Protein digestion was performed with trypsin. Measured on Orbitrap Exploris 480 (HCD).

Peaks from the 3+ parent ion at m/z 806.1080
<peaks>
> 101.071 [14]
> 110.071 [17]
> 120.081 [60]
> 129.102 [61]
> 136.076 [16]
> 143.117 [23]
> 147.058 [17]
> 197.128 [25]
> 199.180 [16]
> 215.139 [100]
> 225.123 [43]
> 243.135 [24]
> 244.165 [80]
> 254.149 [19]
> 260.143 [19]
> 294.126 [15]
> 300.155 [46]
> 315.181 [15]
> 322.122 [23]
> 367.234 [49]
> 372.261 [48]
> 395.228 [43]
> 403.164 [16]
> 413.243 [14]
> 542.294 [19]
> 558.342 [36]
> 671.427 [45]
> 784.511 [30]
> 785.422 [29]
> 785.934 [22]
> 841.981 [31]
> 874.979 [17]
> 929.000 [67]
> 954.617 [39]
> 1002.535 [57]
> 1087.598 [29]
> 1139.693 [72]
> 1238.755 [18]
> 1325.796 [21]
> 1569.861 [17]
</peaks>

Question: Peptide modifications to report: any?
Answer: The answer is yes: propionamide on C6.

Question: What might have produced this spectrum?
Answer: ELGLFC[+71.0371]IDESVGQGLILWKPK
Conf.: probable, 90%
Other candidates: none found

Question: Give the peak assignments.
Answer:
y2: 244.17
y3: 372.26
y4: 558.34
y5: 671.43
y6: 784.51
y8: 954.62
y10: 1139.69
y11: 1238.76
y12: 1325.80
y14: 1569.86
y15++: 841.98
y16++: 929.00
y17++: 1002.54
y19++: 1087.60
b2: 243.14
b3: 300.16
b4: 413.24
y1-H2O: 129.10
b2-H2O: 225.12
b4-H2O: 395.23
b5-H2O: 542.29
a2: 215.14
int FC[+71.0371]-CO: 294.13
int WK: 315.18
int FC[+71.0371]: 322.12
int C[+71.0371]ID: 403.16
immonium Q: 101.07
immonium F: 120.08

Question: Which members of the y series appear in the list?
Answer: y2, y3, y4, y5, y6, y8, y10, y11, y12, y14, y15, y16, y17 and y19.

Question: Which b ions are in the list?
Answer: b2, b3 and b4.

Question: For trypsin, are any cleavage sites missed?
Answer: No missed cleavages.

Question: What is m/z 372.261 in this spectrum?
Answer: The peak at m/z 372.261 comes from y3, that is, the last 3 residues (KPK), charge 1+.